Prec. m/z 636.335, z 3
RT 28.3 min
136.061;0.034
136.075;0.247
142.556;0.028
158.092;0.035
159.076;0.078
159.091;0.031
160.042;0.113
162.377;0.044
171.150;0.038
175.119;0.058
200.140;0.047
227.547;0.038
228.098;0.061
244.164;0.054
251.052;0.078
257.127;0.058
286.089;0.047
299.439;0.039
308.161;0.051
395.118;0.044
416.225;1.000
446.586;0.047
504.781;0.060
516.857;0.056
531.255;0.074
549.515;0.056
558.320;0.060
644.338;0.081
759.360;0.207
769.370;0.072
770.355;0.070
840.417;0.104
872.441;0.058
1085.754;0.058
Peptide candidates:
- TGSAKIAKDYLDLDPSGR	90%
Formula: C82H135N23O29; Calculated monoisotopic mass: 1905.9796 Da; Matched intensity: 64%; Backbone bonds with an ion: 8 of 17; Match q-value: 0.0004; Taxon: Salmo salar; Observed mass: 1905.983 Da; Stretches of unproven order: T1-G2, S3-I6, A7-Y10, P15-G17
Annotation:
136.061;0.034 "none"
136.075;0.247 "immonium Y"
142.556;0.028 "none"
158.092;0.035 "y1-17"
159.076;0.078 "b2"
159.091;0.031 "none"
160.042;0.113 "none"
162.377;0.044 "none"
171.150;0.038 "none"
175.119;0.058 "y1"
200.140;0.047 "int(AK)"
227.547;0.038 "none"
228.098;0.061 "b3-18"
244.164;0.054 "none"
251.052;0.078 "none"
257.127;0.058 "y5-18^2"
286.089;0.047 "none"
299.439;0.039 "none"
308.161;0.051 "none"
395.118;0.044 "none"
416.225;1.000 "y4"
446.586;0.047 "none"
504.781;0.060 "none"
516.857;0.056 "none"
531.255;0.074 "y5"
549.515;0.056 "none"
558.320;0.060 "b6"
644.338;0.081 "y6"
759.360;0.207 "y7"
769.370;0.072 "none"
770.355;0.070 "none"
840.417;0.104 "none"
872.441;0.058 "y8"
1085.754;0.058 "none"

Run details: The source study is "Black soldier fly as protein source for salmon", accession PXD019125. The biological source of the sample is Salmo salar. The study tested how diets with graded levels of black soldier fly larvae meal or paste, replacing part of the protein of a fishmeal and plant protein control diet, affect gut health, immune response and the skin mucus proteome of pre-smolt Atlantic salmon. Seven diets (two controls, three larvae meal levels, two larvae paste levels) were fed to triplicate tanks for seven weeks, and skin mucus from three fish per diet was analysed by label-free proteomics. Recorded for this sample: material: skin mucus; time: 7 weeks of feeding. Proteins were digested with trypsin. Data were collected with HCD fragmentation on Q Exactive.